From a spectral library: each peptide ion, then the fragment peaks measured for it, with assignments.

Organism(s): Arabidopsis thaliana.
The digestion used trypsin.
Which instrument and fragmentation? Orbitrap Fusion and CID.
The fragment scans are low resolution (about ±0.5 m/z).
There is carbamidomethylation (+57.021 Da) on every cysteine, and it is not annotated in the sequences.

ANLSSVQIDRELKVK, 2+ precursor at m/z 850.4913
374.19 : 15 (y3)
438.29 : 16
507.43 : 16
571.07 : 16
609.22 : 16
640.17 : 18
666.42 : 16
687.49 : 16
691.50 : 20
693.80 : 30
701.96 : 18
718.65 : 22
734.73 : 17
735.42 : 75
735.96 : 19
736.43 : 23
737.26 : 36
757.70 : 17
758.20 : 25 (y13++)
759.40 : 15
763.47 : 21
767.38 : 18
768.43 : 27
769.11 : 17
772.55 : 15 (y6)
774.35 : 31
777.49 : 100 (b14++)
777.94 : 26
781.24 : 25
783.90 : 14
786.64 : 14
787.00 : 17
787.48 : 35
794.10 : 27
798.96 : 34
813.07 : 24
815.56 : 14
818.05 : 17
818.43 : 23
819.39 : 15
822.32 : 35
826.89 : 24
828.02 : 20
829.52 : 27
832.46 : 87
832.92 : 80
833.37 : 18
834.54 : 20
838.94 : 49
841.46 : 79 (prec-H2O++)
842.26 : 28
842.61 : 27
899.10 : 14
936.77 : 14
950.51 : 16
975.16 : 22
982.74 : 17
1001.65 : 19
1168.74 : 15
1173.85 : 16
1213.73 : 18 (b11)
1326.80 : 36 (b12)
1327.95 : 14 (b12 13C)
1454.77 : 15 (b13)
ID confidence: 98%